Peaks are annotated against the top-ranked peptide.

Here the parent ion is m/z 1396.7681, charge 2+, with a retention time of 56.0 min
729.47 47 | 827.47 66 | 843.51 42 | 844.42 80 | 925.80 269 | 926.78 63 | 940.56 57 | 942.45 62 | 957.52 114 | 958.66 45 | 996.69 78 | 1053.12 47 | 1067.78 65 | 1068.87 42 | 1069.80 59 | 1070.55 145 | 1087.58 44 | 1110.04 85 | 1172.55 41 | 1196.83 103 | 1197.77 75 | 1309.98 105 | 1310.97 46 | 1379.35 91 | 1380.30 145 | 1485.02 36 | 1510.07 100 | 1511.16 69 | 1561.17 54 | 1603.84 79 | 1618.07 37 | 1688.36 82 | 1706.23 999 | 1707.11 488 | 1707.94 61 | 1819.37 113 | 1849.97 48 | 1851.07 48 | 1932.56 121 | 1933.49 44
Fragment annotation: y16 = 1706.23 | y16 M+1 = 1707.11 | y8 = 925.80 | b10-NH3 = 1070.55 | y18 = 1932.56 | b9-NH3 = 957.52 | y17 = 1819.37 | y12 = 1309.98 | y11 = 1196.83 | y14 = 1510.07 | y21 2+ = 1110.04 | b8-NH3 = 844.42 | y9 = 996.69 | y11 M+1 = 1197.77 | y14 M+1 = 1511.16 | y10 = 1067.78 | y8 M+1 = 926.78 | b10-H2O = 1069.80 | b7-NH3 = 729.47 | y12 M+1 = 1310.97 | b9-NH3 M+1 = 958.66 | b10 = 1087.58 | y18 M+1 = 1933.49 | y10 M+1 = 1068.87 | b8-H2O = 843.51
Plausible peptides:
#1 QVFAENGDLIPVTVIEAAPNVVLQKK (prob. 90%)
Formula: C127H210N32O38
Theoretical neutral mass: 2791.5484 Da
Explained intensity: 78%
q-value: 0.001
Precursor neutral mass: 2791.522 Da
Cleavage: one end was not made by the enzyme
Order taken from the database: Q1-E5, N6-D8, P11-V12, T13-V14, P19-K26

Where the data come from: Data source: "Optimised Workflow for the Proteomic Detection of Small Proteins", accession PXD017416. Organism of origin: Bacillus subtilis subsp. subtilis str. 168. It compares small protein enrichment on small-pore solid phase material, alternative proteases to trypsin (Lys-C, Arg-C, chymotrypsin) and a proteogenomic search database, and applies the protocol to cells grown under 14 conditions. Sample conditions: strain: 168 trp+; material: cells (intracellular proteins); extract: Arg-C digest; method: LTQ Orbitrap Elite, CID. The proteins had been digested by trypsin. Peptides were fragmented with CID. MS2 resolution: low (0.5 m/z tolerance).